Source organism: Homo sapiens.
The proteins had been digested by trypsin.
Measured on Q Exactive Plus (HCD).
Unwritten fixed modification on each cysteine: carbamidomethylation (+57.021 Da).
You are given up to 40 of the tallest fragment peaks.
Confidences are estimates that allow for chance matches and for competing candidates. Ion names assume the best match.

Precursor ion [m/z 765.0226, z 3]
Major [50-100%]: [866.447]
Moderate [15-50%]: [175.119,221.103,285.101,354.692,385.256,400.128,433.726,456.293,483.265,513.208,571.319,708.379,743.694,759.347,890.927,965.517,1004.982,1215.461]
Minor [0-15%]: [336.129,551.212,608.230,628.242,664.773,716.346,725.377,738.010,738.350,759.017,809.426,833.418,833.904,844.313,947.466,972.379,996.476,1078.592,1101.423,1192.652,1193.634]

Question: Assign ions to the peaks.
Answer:
866.447  y8
965.517  y9
285.101  b2
456.293  y4
221.103  b2-CH4SO
400.128  b3
759.347  parent-NH3+++
743.694  parent-CH4SO+++
1004.982  y18++
433.726  y8++
354.692  y6++
890.927  y16++
708.379  y6
571.319  y5
385.256  y3
513.208  b4
1215.461  b10
175.119  y1
483.265  y9++
833.418  y15++
664.773  b11++
608.230  b10++
809.426  y7
972.379  b8
628.242  b5
844.313  b7
947.466  y17++
336.129  b3-CH4SO
1192.652  y11
1078.592  y10
759.017  parent-H2O+++
1101.423  b9
996.476  y18-NH3++
551.212  b9++
725.377  y13++

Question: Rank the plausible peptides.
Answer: M(ox)HDLN(deam)TDQENLVGTHDAPIR
Assignment confidence: confident, 98%

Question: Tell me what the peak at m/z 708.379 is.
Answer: The ion y6 gives the peak at m/z 708.379; it corresponds to the last 6 residues (HDAPIR), charge 1+.

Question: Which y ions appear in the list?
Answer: y1, y3, y4, y5, y6, y7, y8, y9, y10, y11, y13, y15, y16, y17 and y18.

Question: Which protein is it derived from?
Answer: Mitotic checkpoint protein BUB3 (BUB3, O43684), residues 81 to 100.

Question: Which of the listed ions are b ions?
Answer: b2, b3, b4, b5, b7, b8, b9, b10 and b11.